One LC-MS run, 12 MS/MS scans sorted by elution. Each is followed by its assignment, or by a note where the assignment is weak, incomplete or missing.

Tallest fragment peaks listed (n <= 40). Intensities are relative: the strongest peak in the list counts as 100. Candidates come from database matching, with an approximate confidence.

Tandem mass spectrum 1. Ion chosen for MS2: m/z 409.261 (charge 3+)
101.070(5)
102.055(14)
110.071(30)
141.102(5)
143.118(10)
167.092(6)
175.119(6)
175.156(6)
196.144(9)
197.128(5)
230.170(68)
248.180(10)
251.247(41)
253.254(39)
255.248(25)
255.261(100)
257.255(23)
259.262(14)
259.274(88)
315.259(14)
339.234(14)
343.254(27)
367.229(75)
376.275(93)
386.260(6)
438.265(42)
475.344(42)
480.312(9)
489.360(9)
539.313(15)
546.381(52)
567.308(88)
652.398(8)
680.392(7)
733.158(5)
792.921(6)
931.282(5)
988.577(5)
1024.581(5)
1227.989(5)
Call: (tmt)-HAEIAVK(tmt) (confident, 99%)
Species: Mytilus galloprovincialis; Measured neutral mass: 1224.761 Da; Residues the ladder does not order: none
Assigned peaks: 376.275 [y1] | 475.344 [y2] | 546.381 [y3] | 367.229 [b1] | 438.265 [b2] | 567.308 [b3] | 680.392 [b4] | 339.234 [a1] | 539.313 [a3] | 652.398 [a4] | 102.055 [imm. E] | 110.071 [imm. H] | 230.170 [cleaved tag]

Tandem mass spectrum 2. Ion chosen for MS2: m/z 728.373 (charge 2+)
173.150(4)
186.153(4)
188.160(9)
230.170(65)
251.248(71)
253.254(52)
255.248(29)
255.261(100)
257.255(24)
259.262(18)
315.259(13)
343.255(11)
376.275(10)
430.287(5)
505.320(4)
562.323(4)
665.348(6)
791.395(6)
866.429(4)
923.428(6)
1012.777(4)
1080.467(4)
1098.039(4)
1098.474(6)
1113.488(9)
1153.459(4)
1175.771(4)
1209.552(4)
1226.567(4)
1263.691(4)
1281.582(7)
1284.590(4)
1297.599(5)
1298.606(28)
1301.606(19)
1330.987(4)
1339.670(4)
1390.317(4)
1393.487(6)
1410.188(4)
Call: (tmt)-LSC(cam)SNC(cam)EK(tmt) (fairly confident, 90%)
Measured neutral mass: 1454.731 Da; Residues the ladder does not order: S4-N5
Assigned peaks: 376.275 [y1] | 505.320 [y2] | 665.348 [y3] | 866.429 [y5] | 1113.488 [y7] | 343.255 [b1] | 430.287 [b2] | 791.395 [b5] | 1080.467 [b7] | 315.259 [a1] | 562.323 [a3] | 230.170 [cleaved tag]

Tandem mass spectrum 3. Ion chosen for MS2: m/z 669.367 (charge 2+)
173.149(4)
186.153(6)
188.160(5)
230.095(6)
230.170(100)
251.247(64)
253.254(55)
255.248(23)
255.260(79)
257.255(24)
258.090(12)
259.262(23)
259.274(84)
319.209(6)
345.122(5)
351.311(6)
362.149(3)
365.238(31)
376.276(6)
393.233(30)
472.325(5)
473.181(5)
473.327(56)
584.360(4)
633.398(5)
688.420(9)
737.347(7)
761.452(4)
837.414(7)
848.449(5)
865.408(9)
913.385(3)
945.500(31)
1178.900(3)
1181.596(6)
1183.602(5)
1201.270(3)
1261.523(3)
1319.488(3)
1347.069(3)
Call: (tmt)-YPC(cam)SQPK(tmt) (confident, 99%)
Species: Mytilus galloprovincialis; Measured neutral mass: 1336.719 Da; Residues the ladder does not order: none
Assigned peaks: 376.276 [y1] | 473.327 [y2] | 688.420 [y4] | 848.449 [y5] | 945.500 [y6] | 393.233 [b1] | 737.347 [b4] | 865.408 [b5] | 584.360 [y3-NH3] | 365.238 [a1] | 837.414 [a5] | 345.122 [int(PC(cam)S)] | 473.181 [int(PC(cam)SQ)] | 230.170 [cleaved tag]

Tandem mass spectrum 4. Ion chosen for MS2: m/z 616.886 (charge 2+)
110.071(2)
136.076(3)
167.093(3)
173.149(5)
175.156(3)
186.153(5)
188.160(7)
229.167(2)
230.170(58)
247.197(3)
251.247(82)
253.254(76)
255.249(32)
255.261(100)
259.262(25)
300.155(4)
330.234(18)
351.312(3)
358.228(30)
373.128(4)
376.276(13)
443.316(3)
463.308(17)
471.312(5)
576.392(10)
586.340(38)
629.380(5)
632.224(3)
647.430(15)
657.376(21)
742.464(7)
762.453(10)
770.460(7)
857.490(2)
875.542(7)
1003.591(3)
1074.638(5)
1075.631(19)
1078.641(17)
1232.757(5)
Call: (tmt)-QIDAISK(tmt) (confident, 99%)
Measured neutral mass: 1231.757 Da; Residues the ladder does not order: none
Assigned peaks: 376.276 [y1] | 463.308 [y2] | 576.392 [y3] | 647.430 [y4] | 762.453 [y5] | 875.542 [y6] | 358.228 [b1] | 471.312 [b2] | 586.340 [b3] | 657.376 [b4] | 770.460 [b5] | 857.490 [b6] | 330.234 [a1] | 443.316 [a2] | 629.380 [a4] | 742.464 [a5] | 1232.757 [parent] | 300.155 [int(IDA)] | 230.170 [cleaved tag]

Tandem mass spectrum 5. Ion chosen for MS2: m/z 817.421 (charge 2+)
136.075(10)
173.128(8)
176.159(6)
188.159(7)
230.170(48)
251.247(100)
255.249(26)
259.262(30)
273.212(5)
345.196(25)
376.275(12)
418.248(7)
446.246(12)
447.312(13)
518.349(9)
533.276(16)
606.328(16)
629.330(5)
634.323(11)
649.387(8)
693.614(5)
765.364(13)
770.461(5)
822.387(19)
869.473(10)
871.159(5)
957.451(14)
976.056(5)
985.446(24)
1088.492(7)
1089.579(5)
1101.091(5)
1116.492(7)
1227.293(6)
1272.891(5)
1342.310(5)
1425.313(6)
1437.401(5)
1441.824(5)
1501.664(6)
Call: (tmt)-DTSTMGYMAAK(tmt) (confident, 99%)
Measured neutral mass: 1632.827 Da; Residues the ladder does not order: none
Assigned peaks: 376.275 [y1] | 447.312 [y2] | 518.349 [y3] | 649.387 [y4] | 869.473 [y6] | 345.196 [b1] | 446.246 [b2] | 533.276 [b3] | 634.323 [b4] | 765.364 [b5] | 822.387 [b6] | 985.446 [b7] | 1116.492 [b8] | 418.248 [a2] | 606.328 [a4] | 957.451 [a7] | 1088.492 [a8] | 136.075 [imm. Y] | 230.170 [cleaved tag]

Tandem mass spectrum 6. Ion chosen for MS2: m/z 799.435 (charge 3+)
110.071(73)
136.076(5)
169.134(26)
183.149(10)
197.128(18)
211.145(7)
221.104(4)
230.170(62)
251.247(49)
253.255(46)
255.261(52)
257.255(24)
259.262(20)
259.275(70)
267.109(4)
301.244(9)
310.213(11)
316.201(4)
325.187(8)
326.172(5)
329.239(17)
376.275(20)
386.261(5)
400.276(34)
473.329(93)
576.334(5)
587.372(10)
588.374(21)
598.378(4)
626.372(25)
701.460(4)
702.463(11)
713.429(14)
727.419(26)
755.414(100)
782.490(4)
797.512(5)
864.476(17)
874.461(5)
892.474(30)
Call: (tmt)-FAQVQTYGDTTHTLIDK(tmt) (tentative, 60%); (tmt)-DDTPQRNSSRVINPPGGK(tmt) (doubtful, 10%)
Different peptides fit this precursor.
Measured neutral mass: 2395.283 Da
Assigned peaks, taking the likeliest candidate: 376.275 [y1] | 576.334 [b3] | 587.372 [y3-NH3] | 110.071 [imm. H] | 136.076 [imm. Y] | 230.170 [cleaved tag]

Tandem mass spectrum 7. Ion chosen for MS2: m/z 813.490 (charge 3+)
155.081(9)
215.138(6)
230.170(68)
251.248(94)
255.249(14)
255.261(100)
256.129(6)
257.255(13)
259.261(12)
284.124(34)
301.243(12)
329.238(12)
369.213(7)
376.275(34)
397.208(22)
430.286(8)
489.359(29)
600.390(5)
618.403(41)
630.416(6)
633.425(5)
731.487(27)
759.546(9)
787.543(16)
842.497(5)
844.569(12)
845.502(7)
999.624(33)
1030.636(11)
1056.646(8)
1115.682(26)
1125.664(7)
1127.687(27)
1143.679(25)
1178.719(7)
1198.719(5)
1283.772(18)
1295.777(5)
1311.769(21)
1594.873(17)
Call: (tmt)-VTK(tmt)PDGSPAPGELIEIK(tmt) (confident, 99%)
Species: Mytilus galloprovincialis; Measured neutral mass: 2437.448 Da; Residues the ladder does not order: P4-D5, G11-E12
Assigned peaks: 376.275 [y1] | 489.359 [y2] | 618.403 [y3] | 731.487 [y4] | 844.569 [y5] | 1030.636 [y7] | 1127.687 [y8] | 1198.719 [y9] | 1295.777 [y10] | 329.238 [b1] | 430.286 [b2] | 787.543 [b3] | 999.624 [b5] | 1056.646 [b6] | 1143.679 [b7] | 1311.769 [b9] | 1594.873 [b12] | 600.390 [y3-H2O] | 1125.664 [b7-H2O] | 301.243 [a1] | 759.546 [a3] | 1115.682 [a7] | 1283.772 [a9] | 155.081 [int(PG)] | 256.129 [int(SPA)] | 284.124 [int(PGE)] | 397.208 [int(PGEL)] | 230.170 [cleaved tag]

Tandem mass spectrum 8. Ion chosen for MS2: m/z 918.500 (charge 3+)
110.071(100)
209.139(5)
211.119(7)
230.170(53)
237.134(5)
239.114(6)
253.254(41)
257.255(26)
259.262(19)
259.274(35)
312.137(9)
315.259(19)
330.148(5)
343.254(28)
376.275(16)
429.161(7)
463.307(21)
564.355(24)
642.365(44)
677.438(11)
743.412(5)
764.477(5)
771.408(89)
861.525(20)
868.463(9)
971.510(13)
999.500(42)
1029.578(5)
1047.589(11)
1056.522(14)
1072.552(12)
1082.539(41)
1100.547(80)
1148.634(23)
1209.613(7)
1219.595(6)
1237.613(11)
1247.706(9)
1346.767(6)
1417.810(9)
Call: (tmt)-LPSDEPMTHVAVVTEGPSLTSK(tmt) (confident, 99%)
Measured neutral mass: 2752.478 Da; Residues the ladder does not order: P2-D4, E15-G16
Assigned peaks: 376.275 [y1] | 463.307 [y2] | 564.355 [y3] | 677.438 [y4] | 764.477 [y5] | 861.525 [y6] | 1047.589 [y8] | 1148.634 [y9] | 1247.706 [y10] | 1346.767 [y11] | 1417.810 [y12] | 343.254 [b1] | 642.365 [b4] | 771.408 [b5] | 868.463 [b6] | 999.500 [b7] | 1100.547 [b8] | 1237.613 [b9] | 1029.578 [y8-H2O] | 1082.539 [b8-H2O] | 1219.595 [b9-H2O] | 315.259 [a1] | 743.412 [a5] | 971.510 [a7] | 1072.552 [a8] | 1209.613 [a9] | 209.139 [int(HV-CO)] | 211.119 [int(TH-CO)] | 237.134 [int(HV)] | 239.114 [int(TH)] | 312.137 [int(PMT-H2O)] | 330.148 [int(PMT)] | 429.161 [int(PSDE)] | 110.071 [imm. H] | 230.170 [cleaved tag]

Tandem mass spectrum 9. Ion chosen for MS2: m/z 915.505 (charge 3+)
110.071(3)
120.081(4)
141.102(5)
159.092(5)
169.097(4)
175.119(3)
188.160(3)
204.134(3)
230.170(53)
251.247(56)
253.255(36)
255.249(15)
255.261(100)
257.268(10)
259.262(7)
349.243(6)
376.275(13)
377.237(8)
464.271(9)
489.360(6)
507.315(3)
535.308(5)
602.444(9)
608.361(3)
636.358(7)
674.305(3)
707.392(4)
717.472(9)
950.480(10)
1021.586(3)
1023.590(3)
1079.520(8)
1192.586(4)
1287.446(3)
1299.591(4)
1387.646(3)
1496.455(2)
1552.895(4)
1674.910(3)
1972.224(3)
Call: (tmt)-FSATAQDELSFEK(tmt)DDILK(tmt) (confident, 99%)
Species: Mytilus galloprovincialis; Measured neutral mass: 2743.493 Da; Residues the ladder does not order: Q6-D7, S10-D14
Assigned peaks: 376.275 [y1] | 489.360 [y2] | 602.444 [y3] | 717.472 [y4] | 1552.895 [y9] | 377.237 [b1] | 464.271 [b2] | 535.308 [b3] | 636.358 [b4] | 707.392 [b5] | 950.480 [b7] | 1079.520 [b8] | 349.243 [a1] | 507.315 [a3] | 608.361 [a4] | 120.081 [imm. F] | 230.170 [cleaved tag]

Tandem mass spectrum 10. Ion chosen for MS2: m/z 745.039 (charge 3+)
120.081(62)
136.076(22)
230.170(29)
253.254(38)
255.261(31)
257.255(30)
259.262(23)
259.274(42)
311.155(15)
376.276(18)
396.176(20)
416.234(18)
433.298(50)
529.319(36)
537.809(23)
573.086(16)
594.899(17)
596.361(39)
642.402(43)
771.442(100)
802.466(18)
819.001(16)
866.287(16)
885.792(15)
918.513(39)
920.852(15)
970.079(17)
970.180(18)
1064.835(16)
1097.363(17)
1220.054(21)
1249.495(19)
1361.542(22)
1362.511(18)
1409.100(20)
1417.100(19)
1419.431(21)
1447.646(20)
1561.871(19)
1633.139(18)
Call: (tmt)-DALLEFVADNC(cam)C(cam)YGK(tmt) (confident, 99%)
Measured neutral mass: 2232.095 Da; Residues the ladder does not order: D1-A2, V7-C12
Assigned peaks: 376.276 [y1] | 433.298 [y2] | 596.361 [y3] | 416.234 [b2] | 529.319 [b3] | 642.402 [b4] | 771.442 [b5] | 918.513 [b6] | 120.081 [imm. F] | 136.076 [imm. Y] | 230.170 [cleaved tag]

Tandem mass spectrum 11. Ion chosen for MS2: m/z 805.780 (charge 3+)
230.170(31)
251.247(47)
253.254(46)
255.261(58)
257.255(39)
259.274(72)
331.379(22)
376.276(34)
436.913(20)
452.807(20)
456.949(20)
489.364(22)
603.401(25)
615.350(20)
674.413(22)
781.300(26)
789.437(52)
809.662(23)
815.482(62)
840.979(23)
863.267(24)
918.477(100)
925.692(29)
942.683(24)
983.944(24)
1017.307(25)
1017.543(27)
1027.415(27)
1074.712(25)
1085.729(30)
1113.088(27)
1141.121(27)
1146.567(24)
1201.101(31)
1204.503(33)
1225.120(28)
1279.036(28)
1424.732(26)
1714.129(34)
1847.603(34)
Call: (tmt)-LLSMDEVENVGAIPDNLK(tmt) (fairly confident, 90%)
Species: Mytilus galloprovincialis; Measured neutral mass: 2414.318 Da; Residues the ladder does not order: L1-M4, E8-I13, P14-D15
Assigned peaks: 376.276 [y1] | 489.364 [y2] | 603.401 [y3] | 815.482 [y5] | 674.413 [b4] | 789.437 [b5] | 918.477 [b6] | 1017.543 [b7] | 230.170 [cleaved tag]

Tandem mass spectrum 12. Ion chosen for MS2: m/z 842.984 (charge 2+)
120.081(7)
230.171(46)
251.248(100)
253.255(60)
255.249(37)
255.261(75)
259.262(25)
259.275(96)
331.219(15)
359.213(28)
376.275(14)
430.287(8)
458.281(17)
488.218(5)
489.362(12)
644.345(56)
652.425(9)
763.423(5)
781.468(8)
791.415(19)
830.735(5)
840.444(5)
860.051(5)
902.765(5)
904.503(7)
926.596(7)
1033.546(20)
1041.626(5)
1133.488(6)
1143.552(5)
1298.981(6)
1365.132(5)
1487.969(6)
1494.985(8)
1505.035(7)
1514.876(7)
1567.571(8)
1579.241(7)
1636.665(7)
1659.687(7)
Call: (tmt)-EVADFLEYLK(tmt) (confident, 99%)
Species: Mytilus galloprovincialis; Measured neutral mass: 1683.953 Da; Residues the ladder does not order: A3-D4
Assigned peaks: 376.275 [y1] | 489.362 [y2] | 652.425 [y3] | 781.468 [y4] | 1041.626 [y6] | 359.213 [b1] | 458.281 [b2] | 644.345 [b4] | 791.415 [b5] | 904.503 [b6] | 1033.546 [b7] | 331.219 [a1] | 430.287 [a2] | 763.423 [a5] | 120.081 [imm. F] | 230.171 [cleaved tag]

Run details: Taxon: Mytilus galloprovincialis. Sample details: run type: fraction series; material: hemocytes; tmt mix: 5 control and 5 Vibrio splendidus infected pools; fraction: high pH fraction 5. The digest was prepared with trypsin. MS/MS acquired on LTQ Orbitrap Elite.